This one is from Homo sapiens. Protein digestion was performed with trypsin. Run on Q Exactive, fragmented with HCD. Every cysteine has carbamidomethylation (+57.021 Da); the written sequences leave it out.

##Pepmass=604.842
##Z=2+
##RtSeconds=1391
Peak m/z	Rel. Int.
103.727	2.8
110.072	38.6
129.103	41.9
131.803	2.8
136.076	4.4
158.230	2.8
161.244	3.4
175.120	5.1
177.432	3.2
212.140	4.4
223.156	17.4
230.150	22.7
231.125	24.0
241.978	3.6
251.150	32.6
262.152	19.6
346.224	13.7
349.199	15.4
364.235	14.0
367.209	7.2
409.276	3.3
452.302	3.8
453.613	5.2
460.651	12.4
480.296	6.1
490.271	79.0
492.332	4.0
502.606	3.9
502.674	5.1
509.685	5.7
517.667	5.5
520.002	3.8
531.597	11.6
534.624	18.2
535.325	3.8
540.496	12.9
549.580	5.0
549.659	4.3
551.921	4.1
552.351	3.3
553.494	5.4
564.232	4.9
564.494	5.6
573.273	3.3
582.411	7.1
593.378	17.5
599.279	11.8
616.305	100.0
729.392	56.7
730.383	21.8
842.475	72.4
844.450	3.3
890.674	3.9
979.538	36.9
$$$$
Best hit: TKHLIPQESR
Estimated probability: 0.99
Modifications: none | Calculated monoisotopic mass: 1207.6673 Da | Cleavages seen: 6 of 9 | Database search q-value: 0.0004 | Protein's organism: Homo sapiens | Precursor neutral mass: 1207.669 Da | Order not fixed by the main ion series: T1-K2, P6-E8
Fragment annotation: H immonium (110.072) | y1 (175.120) | b2-H2O (212.140) | internal HL-CO (223.156) | b2 (230.150) | internal HL (251.150) | y2 (262.152) | b3-H2O (349.199) | internal HLI (364.235) | b3 (367.209) | a4 (452.302) | b4 (480.296) | y8²⁺ (490.271) | internal KHLI (492.332) | b5 (593.378) | y5-NH3 (599.279) | y5 (616.305) | y6 (729.392) | y7 (842.475) | y8 (979.538)